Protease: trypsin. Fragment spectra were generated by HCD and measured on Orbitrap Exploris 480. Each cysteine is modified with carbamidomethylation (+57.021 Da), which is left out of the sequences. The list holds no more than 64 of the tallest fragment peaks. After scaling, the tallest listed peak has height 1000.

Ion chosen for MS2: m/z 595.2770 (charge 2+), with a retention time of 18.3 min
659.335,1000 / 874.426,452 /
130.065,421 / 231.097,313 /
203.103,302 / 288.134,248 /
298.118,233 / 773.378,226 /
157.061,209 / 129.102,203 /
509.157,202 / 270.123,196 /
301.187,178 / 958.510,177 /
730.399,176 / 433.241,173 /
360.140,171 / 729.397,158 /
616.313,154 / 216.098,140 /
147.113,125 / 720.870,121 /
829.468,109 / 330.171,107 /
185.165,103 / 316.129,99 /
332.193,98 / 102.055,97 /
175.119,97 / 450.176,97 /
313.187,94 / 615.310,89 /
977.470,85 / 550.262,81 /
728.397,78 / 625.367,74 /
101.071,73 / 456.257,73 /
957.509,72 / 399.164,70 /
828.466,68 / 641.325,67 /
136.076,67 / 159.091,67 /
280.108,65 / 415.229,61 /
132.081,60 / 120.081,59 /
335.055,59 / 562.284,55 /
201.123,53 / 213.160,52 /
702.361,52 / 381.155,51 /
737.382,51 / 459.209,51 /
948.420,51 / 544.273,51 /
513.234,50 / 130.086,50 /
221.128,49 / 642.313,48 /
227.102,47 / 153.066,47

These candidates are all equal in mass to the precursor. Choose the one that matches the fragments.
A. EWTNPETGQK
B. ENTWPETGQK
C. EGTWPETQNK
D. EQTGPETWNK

The peptide is EWTNPETGQK (A).

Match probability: 99%
Fragment assignments:
659.335,y6+
874.426,y8+
288.134,a2+
298.118,b2-H2O+
773.378,y7+
129.102,y1-H2O+
433.241,y4+
147.113,y1+
330.171,y6++
316.129,b2+
332.193,y3+
102.055,a1+
101.071,imm Q
399.164,b3-H2O+
641.325,y6-H2O+
159.091,imm W
415.229,y4-H2O+
562.284,y5+
544.273,y5-H2O+
513.234,internal PETGQ
130.086,y1-NH3+
642.313,y6-NH3+